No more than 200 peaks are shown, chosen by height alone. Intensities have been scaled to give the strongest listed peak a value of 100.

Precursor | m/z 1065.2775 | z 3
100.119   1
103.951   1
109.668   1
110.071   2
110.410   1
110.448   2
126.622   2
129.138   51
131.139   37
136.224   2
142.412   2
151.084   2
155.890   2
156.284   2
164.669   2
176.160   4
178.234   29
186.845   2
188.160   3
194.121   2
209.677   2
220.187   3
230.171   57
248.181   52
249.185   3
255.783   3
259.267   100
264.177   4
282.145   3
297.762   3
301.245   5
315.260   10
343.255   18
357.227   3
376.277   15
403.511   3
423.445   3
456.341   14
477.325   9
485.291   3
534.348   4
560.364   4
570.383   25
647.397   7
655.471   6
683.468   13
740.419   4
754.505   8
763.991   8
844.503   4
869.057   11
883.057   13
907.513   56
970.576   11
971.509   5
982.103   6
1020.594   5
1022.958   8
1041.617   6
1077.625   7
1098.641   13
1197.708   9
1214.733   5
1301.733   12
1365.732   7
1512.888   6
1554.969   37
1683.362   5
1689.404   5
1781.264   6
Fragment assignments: 230.171 = cleaved tag | 907.513 = y6-CH4SO | 129.138 = reporter | 131.139 = reporter | 1554.969 = b11 | 570.383 = b3 | 343.255 = b1 | 376.277 = y1 | 456.341 = b2 | 683.468 = b4 | 883.057 = b13++ | 1098.641 = b9 | 970.576 = b7 | 315.260 = a1 | 1197.708 = b10 | 477.325 = y2 | 754.505 = b5 | 647.397 = y4-CH4SO | 1365.732 = y10-CH4SO | 1041.617 = b8 | 655.471 = a4 | 982.103 = b15++ | 1020.594 = y7-CH4SO | 971.509 = y6 | 560.364 = y3-CH4SO
Candidate: [TMT6plex]-ILNIASEAGVK[TMT6plex]PLPTM[Oxidation]IPYSM[Oxidation]TK[TMT6plex]
Conf.: very high, 99%
Alternatives: nothing close
Elemental formula: C136[13C]12H248N29[15N]3O40S2
Protein: Uncharacterized oxidoreductase YvrD (yvrD, O34782)
Location: 136-158
Protein's organism: Bacillus subtilis
Neutral mass: 3192.811 Da

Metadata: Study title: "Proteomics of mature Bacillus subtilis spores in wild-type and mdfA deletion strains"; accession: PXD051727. Sample origin: Bacillus subtilis PY79. Recorded for this sample: strain: PY79; material: mature spores; extract: high pH reversed-phase peptide fraction; fraction: 8. The peptides come from proteins digested with trypsin. Analysis was carried out on Orbitrap Fusion.